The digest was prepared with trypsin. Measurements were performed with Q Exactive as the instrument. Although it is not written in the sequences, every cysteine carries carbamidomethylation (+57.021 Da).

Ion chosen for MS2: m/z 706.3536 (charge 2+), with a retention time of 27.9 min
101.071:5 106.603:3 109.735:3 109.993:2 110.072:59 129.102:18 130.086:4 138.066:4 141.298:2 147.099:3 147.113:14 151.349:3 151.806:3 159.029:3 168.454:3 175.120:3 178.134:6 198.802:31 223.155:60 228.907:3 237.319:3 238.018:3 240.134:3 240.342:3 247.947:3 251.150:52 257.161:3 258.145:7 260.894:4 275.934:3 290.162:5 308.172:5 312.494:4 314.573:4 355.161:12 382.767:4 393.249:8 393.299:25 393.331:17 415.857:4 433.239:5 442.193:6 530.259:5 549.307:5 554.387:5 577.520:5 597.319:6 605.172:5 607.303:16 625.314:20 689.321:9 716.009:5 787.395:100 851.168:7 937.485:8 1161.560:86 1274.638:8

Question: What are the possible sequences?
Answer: HLGMSVPEQSAQK
Est. probability: 0.99
Not ruled out: n/a

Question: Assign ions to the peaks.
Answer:
147.11 → y1+
433.24 → y4+
787.40 → y7+
1161.56 → y11+
1274.64 → y12+
251.15 → b2+
308.17 → b3+
625.31 → b6+
129.10 → y1-H2O+
130.09 → y1-NH3+
257.16 → y2-H2O+
258.15 → y2-NH3+
290.16 → b3-H2O+
607.30 → b6-H2O+
223.16 → a2+
597.32 → a6+
355.16 → internal-PEQ
442.19 → internal-PEQS
101.07 → Q immonium
110.07 → H immonium

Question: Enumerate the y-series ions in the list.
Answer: y1, y4, y7, y11 and y12.

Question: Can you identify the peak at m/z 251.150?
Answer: m/z 251.150 is identified as b2+, representing the first 2 residues (HL), charge 1+.

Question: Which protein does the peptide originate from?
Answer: Holliday junction branch migration complex subunit RuvB (ruvB, A0A0B7GUQ9, Treponema phagedenis), residues 327 to 339.

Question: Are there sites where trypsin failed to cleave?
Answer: None.